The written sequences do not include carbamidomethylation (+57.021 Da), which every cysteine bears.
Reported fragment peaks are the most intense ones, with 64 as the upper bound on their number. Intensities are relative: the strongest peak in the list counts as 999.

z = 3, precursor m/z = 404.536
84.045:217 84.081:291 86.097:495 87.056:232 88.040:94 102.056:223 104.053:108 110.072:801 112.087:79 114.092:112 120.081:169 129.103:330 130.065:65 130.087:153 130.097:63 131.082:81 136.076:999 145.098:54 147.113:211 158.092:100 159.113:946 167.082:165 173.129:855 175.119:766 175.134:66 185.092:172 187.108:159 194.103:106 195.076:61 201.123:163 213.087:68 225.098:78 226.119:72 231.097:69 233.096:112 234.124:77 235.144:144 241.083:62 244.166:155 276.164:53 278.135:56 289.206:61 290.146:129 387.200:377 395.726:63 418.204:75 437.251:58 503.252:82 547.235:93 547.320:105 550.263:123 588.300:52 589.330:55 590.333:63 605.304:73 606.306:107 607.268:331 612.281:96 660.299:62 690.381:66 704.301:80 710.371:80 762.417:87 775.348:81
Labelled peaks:
y1 +R: 175.12
y3 +EN: 418.20
y4^2 +H: 278.14
y5 +G: 612.28
y6 +Y: 775.35
b2 +HS: 225.10
b4 +VL: 437.25
y1-17: 158.09
E-18 immonium: 84.05
L/I immonium: 86.10
N immonium: 87.06
E immonium: 102.06
H immonium: 110.07
R-17 immonium: 112.09
Y immonium: 136.08
Assignment: HSVLYGHENR
Estimated confidence: 0.99
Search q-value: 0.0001; Neutral mass: 1210.586 Da

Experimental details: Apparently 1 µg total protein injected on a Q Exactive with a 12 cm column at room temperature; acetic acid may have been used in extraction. The digest was prepared with trypsin. MS2 fragmentation method: HCD.